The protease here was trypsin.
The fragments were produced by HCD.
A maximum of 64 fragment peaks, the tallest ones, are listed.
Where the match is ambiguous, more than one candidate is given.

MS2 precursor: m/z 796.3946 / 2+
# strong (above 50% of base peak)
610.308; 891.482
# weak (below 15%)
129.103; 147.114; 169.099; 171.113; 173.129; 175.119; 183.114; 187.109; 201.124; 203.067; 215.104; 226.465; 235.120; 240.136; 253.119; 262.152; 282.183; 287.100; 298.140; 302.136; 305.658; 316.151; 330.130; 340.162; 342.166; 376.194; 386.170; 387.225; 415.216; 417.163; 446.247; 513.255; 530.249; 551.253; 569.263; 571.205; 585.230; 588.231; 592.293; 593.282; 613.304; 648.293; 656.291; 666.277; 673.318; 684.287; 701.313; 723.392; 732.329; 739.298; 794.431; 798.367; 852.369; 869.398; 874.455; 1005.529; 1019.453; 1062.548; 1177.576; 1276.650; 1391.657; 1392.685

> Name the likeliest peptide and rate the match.
1) IPDVDGNSAIPHNSR, 99%

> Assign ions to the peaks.
y5+ (610.308); y6+ (723.392); y5-NH3+ (593.282); b9+ (869.398); y7+ (794.431); y3+ (376.194); y1+ (175.119); internal-DGN (287.100); y4+ (513.255); b9-NH3+ (852.369); internal-AIP (282.183); b8+ (798.367); y2+ (262.152); y5-H2O+ (592.293); internal-DVD (330.130); internal-VDGN (386.170)

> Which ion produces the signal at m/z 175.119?
m/z 175.119 is labelled y1+, which refers to the last residue (R), charge 1+.

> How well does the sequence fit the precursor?
The m/z calculates to 796.3948, so the error is -0.2 ppm.